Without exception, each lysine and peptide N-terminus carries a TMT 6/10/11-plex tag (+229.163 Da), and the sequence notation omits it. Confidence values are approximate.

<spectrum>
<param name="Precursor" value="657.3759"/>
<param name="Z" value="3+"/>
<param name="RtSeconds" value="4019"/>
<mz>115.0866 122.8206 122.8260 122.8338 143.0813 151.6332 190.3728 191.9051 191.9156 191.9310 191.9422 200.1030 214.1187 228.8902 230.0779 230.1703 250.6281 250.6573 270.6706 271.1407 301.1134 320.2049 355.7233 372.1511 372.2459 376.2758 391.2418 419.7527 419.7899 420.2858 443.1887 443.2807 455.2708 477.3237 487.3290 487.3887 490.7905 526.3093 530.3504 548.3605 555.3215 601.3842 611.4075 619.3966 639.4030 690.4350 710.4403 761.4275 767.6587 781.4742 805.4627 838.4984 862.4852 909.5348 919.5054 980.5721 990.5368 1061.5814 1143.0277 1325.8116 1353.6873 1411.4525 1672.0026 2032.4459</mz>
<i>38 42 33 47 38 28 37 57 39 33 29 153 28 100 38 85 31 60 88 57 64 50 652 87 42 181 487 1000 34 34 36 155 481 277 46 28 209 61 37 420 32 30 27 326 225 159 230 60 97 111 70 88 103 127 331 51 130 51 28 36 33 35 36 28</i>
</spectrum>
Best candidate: AAAPVAAGAAAGGDAAATK [0.99]
Elemental formula: C79[13C]8H146N22[15N]2O27 | Theoretical neutral mass: 1969.0998 Da | Matched intensity: 46% | Bonds covered: 16 of 18 | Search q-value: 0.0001 | From protein: Large ribosomal subunit protein bL12 (rplL, A0A171J6U3) | Residues: 35-53 | Observed mass: 1969.106 Da | Order not fixed by the main ion series: A1-A2, P4-V5
Marked peaks:
- int. AAG, 200.1030
- int. AAA, 214.1187
- int. GGD, 230.0779
- whole tag, 230.1703
- int. AAGA, 271.1407
- int. AGGD, 301.1134
- b2, 372.2459
- y1, 376.2758
- b3, 443.2807
- y2, 477.3237
- y3-H2O, 530.3504
- y3, 548.3605
- y4-H2O, 601.3842
- a5, 611.4075
- y4, 619.3966
- b5, 639.4030
- y5, 690.4350
- b6, 710.4403
- b7, 781.4742
- y6, 805.4627
- b8, 838.4984
- y7, 862.4852
- b9, 909.5348
- y8, 919.5054
- b10, 980.5721
- y9, 990.5368
- y10, 1061.5814

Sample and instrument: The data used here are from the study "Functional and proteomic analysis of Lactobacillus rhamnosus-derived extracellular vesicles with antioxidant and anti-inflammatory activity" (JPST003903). Sample origin: Lacticaseibacillus rhamnosus. Conditions of this sample: strain: BS-Pro-8 (KCTC 15876BP); material: bacterial vesicles (extracellular vesicles and cell-derived vesicles, pooled); method: TMT 6-plex, nano-LC C18, Orbitrap Exploris 480; tmt channels: extracellular vesicles and cell-derived vesicles. The proteins had been digested by trypsin. Fragmentation was done with HCD.